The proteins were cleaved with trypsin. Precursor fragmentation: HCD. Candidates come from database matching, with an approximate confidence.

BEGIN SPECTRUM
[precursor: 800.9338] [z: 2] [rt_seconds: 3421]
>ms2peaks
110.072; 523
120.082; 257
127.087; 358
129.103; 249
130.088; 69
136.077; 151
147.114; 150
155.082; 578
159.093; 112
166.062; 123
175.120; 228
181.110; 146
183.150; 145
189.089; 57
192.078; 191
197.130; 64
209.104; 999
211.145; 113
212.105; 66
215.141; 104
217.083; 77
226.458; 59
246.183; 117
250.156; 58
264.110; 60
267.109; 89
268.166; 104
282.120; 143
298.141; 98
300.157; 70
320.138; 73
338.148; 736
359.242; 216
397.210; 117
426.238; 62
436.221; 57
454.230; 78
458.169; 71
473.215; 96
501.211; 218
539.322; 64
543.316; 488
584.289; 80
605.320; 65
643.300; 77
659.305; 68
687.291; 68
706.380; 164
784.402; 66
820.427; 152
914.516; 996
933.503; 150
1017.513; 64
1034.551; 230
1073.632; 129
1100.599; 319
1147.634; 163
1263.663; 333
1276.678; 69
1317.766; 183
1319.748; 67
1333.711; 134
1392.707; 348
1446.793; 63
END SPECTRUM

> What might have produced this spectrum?
GPLGELTLNYPAEVK
Certainty: 0.99

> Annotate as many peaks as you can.
127.087: a2 | 129.103: y1-18 | 130.088: y1-17 | 136.077: imm. Y | 147.114: y1 | 155.082: b2 | 246.183: y2 | 250.156: b3-18 | 268.166: b3 | 298.141: PAE internal | 300.157: LGE internal | 397.210: PLGE internal | 426.238: a5 | 436.221: b5-18 | 454.230: b5 | 543.316: y5 | 706.380: y6 | 820.427: y7 | 933.503: y8 | 1017.513: y9-17 | 1034.551: y9 | 1147.634: y10 | 1276.678: y11 | 1333.711: y12 | 1446.793: y13
Further peaks fit a co-eluting peptide: AHEYWPLVMDIAR/2 at m/z 800.90, with 175.120: y1 | 209.104: b2 | 338.148: b3 | 359.242: y3 | 501.211: b4 | 687.291: b5 | 914.516: y8 | 1100.599: y9 | 1263.663: y10 | 1392.707: y11